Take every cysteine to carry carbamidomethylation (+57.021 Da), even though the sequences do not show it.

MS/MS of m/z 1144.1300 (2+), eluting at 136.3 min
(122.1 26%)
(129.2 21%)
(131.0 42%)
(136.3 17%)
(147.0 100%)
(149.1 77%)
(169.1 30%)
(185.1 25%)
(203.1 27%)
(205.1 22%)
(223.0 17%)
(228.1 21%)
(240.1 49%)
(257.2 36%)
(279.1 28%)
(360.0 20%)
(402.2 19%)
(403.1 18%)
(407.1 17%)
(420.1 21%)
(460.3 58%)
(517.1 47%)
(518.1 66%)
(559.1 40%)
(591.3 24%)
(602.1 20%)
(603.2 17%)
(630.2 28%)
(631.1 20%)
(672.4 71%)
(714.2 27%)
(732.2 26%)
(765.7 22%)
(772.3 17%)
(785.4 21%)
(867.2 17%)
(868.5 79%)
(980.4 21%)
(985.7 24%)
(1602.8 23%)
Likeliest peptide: QQYDITLSDLNQPVLVSLLK 0.90
Mods: none | Chemical formula: C103H171N25O33 | Monoisotopic mass: 2286.2471 Da | Precursor error: -0.7 ppm | Intensity explained: 50% | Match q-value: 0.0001 | Species: Mus musculus | Neutral mass: 2286.245 Da | Stretches of unproven order: D4-Q12, P13-V14, S17-L19
Assigned peaks: 147.0 is y1, 460.3 is y4, 559.1 is y5, 672.4 is y6, 868.5 is y8, 257.2 is b2, 420.1 is b3, 240.1 is b2-NH3, 402.2 is b3-H2O, 517.1 is b4-H2O, 518.1 is b4-NH3, 630.2 is b5-H2O, 732.2 is b6-NH3, 136.3 is Y immonium

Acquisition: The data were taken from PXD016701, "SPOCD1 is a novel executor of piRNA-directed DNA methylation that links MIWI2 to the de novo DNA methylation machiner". Organism of origin: Mus musculus. The sample: material: foetal testis; time: embryonic day 16.5; genotype: Spocd1 HA-tagged (Spocd1HA/+); treatment: benzonase; extract: anti-HA immunoprecipitation. The digestion used trypsin. MS/MS on Orbitrap Fusion Lumos, fragmentation by HCD. Expect fragment mass errors of up to 0.5 m/z.